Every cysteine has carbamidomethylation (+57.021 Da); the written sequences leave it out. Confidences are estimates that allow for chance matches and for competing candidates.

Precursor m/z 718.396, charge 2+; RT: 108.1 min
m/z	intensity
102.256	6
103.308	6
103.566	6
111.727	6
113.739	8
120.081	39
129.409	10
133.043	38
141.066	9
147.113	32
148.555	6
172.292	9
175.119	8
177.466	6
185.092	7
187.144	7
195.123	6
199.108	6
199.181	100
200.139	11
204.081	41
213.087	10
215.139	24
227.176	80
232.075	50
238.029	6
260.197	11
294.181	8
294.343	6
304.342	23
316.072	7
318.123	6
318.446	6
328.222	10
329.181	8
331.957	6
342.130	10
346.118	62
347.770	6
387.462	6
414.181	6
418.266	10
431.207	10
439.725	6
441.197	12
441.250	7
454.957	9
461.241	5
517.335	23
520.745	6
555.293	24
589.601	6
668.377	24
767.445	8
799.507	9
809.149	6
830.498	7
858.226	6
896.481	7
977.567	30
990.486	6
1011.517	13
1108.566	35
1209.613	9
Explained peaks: immonium F (120.08), y1 (147.11), a2 (199.18), b2 (227.18), y2 (294.18), b3 (328.22), int. PDE (342.13), int. PDEV (441.20), y3 (441.25), y4 (555.29), y5 (668.38), y6 (767.45), y7 (896.48), y8 (1011.52), y9 (1108.57), y10 (1209.61)
Suggested sequence: ILTPDEVINFFK
Est. probability: 0.99
Chemical formula: C69H106N14O19
Calculated mass: 1434.7759 Da
Bonds covered: 10 of 11
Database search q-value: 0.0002
Neutral mass: 1434.777 Da
Order not shown by the fragments: none
Apparently also in the isolation window: CANIFEALVGTLK (2+), giving b2 (232.08), y2 (260.20), b3 (346.12), y4 (418.27), y5 (517.34), y8 (830.50), y9 (977.57)

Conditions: Cleavage enzyme: trypsin. Which instrument? Q Exactive.